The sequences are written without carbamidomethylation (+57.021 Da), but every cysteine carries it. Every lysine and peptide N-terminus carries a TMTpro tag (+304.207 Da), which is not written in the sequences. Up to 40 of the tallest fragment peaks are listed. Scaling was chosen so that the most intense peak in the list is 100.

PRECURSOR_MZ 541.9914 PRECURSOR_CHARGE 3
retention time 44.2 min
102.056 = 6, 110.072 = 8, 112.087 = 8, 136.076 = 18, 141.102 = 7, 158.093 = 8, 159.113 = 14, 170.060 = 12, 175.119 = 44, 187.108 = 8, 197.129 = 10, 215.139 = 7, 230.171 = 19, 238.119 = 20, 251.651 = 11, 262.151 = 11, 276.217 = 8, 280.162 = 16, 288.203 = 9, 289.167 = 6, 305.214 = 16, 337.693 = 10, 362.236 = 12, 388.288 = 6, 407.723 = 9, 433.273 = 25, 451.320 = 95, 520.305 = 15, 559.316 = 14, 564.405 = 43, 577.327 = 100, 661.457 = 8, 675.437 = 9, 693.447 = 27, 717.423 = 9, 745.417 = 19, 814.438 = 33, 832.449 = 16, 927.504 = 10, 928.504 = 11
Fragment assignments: 451.320 (y_1), 564.405 (y_2), 693.447 (y_3), 433.273 (b_1), 520.305 (b_2), 577.327 (b_3), 745.417 (b_5), 832.449 (b_6), 675.437 (y_3-H2O), 559.316 (b_3-H2O), 814.438 (b_6-H2O), 717.423 (a_5), 159.113 (int(SV-CO)), 187.108 (int(SV)), 102.056 (Imm-E), 305.214 (intact tag)
Likeliest peptide: QSGPASVEIK (0.99)
PTMs: only the fixed ones | Chemical formula: C59[13C]14H124N14[15N]4O22 | Precursor mass error: +2.2 ppm | Matched intensity: 61% | Residues whose order the peaks leave open: P4-A5

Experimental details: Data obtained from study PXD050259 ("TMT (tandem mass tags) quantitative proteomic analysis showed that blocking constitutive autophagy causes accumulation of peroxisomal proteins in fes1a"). Organism: Arabidopsis thaliana. The sample: material: seedlings; medium: MS solid medium. The protein sample was treated with trypsin for digestion. Note that the data were acquired on Q Exactive HF with HCD fragmentation.